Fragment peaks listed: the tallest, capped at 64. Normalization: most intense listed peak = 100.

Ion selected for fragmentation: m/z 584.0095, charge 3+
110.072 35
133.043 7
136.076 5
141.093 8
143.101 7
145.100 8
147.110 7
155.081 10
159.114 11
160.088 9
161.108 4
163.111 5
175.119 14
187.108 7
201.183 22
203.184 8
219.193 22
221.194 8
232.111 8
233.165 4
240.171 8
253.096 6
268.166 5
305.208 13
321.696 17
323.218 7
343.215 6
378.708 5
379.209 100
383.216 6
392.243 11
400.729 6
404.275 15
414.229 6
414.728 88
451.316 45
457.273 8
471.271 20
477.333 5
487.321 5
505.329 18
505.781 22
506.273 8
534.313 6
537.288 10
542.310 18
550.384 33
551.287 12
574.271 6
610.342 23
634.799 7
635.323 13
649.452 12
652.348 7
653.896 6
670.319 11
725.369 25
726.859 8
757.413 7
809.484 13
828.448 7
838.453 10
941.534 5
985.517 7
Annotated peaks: y1+ +K[iTRAQ8plex] 451.316 | y2+ +V 550.384 | y3+ +V 649.452 | y4+ +C[Carbamidomethyl] 809.484 | b1+ +[iTRAQ8plex]-S 392.243 | b2+ +I 505.329 | b3++ +H 321.696 | b4+ +D 757.413 | b4++ 379.209 | b5+ +A 828.448 | b5++ 414.728 | b6+ +L 941.534 | b6++ 471.271 | b7++ +C[Carbamidomethyl] 551.287 | b2-H2O+ 487.321 | a2+ 477.333 | imm. H 110.072 | imm. C(cam) 133.043
Interpretation: [iTRAQ8plex]-SIHDALC[Carbamidomethyl]VVK[iTRAQ8plex] (0.99)
Molecular formula: C63[13C]14H132N20[15N]2O21S
Theoretical neutral mass: 1749.0068 Da
Explained intensity: 50%
Protein's organism: Penaeus vannamei
Neutral mass: 1749.007 Da

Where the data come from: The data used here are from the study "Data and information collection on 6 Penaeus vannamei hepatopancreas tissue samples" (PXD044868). The sample was obtained from Penaeus vannamei. Recorded for this sample: material: hepatopancreas; treatment: white spot syndrome virus infection; time: 12 h post infection. Proteins were digested with trypsin. The spectra were recorded on Q Exactive HF.